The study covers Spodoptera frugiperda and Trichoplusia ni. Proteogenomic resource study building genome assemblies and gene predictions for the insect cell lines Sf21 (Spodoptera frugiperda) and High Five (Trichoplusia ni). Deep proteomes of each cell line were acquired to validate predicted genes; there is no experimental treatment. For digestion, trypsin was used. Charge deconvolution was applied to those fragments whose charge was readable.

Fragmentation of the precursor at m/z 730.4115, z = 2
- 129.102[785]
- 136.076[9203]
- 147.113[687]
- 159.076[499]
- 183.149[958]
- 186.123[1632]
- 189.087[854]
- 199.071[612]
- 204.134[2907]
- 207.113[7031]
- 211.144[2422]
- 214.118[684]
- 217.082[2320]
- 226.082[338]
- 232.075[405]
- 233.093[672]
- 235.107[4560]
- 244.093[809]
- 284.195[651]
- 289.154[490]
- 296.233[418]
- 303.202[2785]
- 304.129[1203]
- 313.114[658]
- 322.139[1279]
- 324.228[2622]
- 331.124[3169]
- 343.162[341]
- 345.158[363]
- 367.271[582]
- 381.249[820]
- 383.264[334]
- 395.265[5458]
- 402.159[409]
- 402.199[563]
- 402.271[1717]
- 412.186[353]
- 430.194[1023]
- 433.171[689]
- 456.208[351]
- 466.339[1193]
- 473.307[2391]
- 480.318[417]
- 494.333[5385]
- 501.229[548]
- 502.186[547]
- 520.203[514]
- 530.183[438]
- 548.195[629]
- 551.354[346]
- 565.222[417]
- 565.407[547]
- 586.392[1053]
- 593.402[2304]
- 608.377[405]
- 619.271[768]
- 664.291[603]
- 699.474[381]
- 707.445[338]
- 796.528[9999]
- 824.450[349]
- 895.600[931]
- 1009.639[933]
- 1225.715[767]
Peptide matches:
1. YASENVPLIAVVGK - 99%
Mods: none | Elemental formula: C67H110N16O20 | Precursor error: +0.1 ppm | Stretches of unproven order: Y1-A2
Marked peaks:
- 147.113: y1+
- 204.134: y2+
- 303.202: y3+
- 402.271: y4+
- 473.307: y5+
- 586.392: y6+
- 699.474: y7+
- 796.528: y8+
- 895.600: y9+
- 1009.639: y10+
- 1225.715: y12+
- 235.107: b2+
- 322.139: b3+
- 565.222: b5+
- 664.291: b6+
- 129.102: y1-H2O+
- 186.123: y2-H2O+
- 304.129: b3-H2O+
- 433.171: b4-H2O+
- 548.195: b5-NH3+
- 207.113: a2+
- 159.076: AS internal
- 183.149: PL-CO internal
- 189.087: SE-CO internal
- 199.071: SE-H2O internal
- 211.144: PL internal
- 214.118: NV internal
- 217.082: SE internal
- 226.082: EN-H2O internal
- 244.093: EN internal
- 284.195: IAV internal
- 313.114: SEN-H2O internal
- 324.228: PLI internal
- 331.124: SEN internal
- 343.162: ENV internal
- 383.264: IAVV internal
- 395.265: PLIA internal
- 402.159: ASEN internal
- 430.194: SENV internal
- 494.333: PLIAV internal
- 593.402: PLIAVV internal
- 136.076: imm. Y